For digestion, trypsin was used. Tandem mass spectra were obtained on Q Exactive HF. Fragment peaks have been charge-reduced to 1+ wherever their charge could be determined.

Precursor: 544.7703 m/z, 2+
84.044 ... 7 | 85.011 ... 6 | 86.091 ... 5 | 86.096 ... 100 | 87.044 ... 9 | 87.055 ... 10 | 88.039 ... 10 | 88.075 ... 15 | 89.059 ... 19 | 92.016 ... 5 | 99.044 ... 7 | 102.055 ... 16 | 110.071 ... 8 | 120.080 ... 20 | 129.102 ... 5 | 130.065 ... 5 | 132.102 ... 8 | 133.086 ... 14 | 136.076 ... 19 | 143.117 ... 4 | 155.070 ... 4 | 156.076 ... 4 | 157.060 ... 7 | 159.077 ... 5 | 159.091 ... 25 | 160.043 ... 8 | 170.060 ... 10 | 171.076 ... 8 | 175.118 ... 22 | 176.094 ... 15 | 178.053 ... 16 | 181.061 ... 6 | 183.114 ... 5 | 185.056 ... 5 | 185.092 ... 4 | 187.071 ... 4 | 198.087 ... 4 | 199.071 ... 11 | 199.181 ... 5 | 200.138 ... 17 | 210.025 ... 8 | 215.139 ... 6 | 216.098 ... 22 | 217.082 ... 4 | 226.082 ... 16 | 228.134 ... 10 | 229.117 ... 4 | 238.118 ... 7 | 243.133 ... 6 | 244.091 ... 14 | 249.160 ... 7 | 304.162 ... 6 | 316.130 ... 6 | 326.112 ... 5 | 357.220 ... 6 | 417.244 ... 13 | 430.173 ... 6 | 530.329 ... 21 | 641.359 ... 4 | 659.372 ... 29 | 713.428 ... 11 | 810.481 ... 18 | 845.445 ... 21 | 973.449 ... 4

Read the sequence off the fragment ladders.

The precursor has m/z 544.7703 and charge 2+, which gives a neutral mass of 1087.526 Da.

y ladder (C-terminus first), start = water + proton (19.018):
y1 175.118: +156.100 = R
y2 304.162: +129.044 = E
y3 417.244: +113.082 = L/I
y4 530.329: +113.085 = L/I
y5 659.372: +129.043 = E
y6 845.445: +186.073 = W
Mass difference, last y ion to MH+: 243.09 = tentatively D + Q, or E + N, or G + W, order unknown

b ladder (N-terminus first), start = proton (1.007):
b2 244.091: +243.084 = tentatively D + Q, or E + N, or G + W, order unknown
b3 430.173: +186.082 = W

Result: {243.084}WELLER, incomplete where a mass is shown. Any L could be I.

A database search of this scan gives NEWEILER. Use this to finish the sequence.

The gap of 243.084 is NE, calculated 243.086.
Total: 1087.530 Da calculated, 1087.526 Da from the precursor.

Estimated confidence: 99%
Fragment annotation: 84.044 Imm-E-H2O; 86.096 Imm-L/I; 87.055 a1; 102.055 Imm-E; 159.091 Imm-W; 175.118 y1; 215.139 internal EI-CO; 216.098 a2; 226.082 b2-H2O; 243.133 internal EI; 244.091 b2; 304.162 y2; 316.130 internal EW; 417.244 y3; 430.173 b3; 530.329 y4; 641.359 y5-H2O; 659.372 y5; 845.445 y6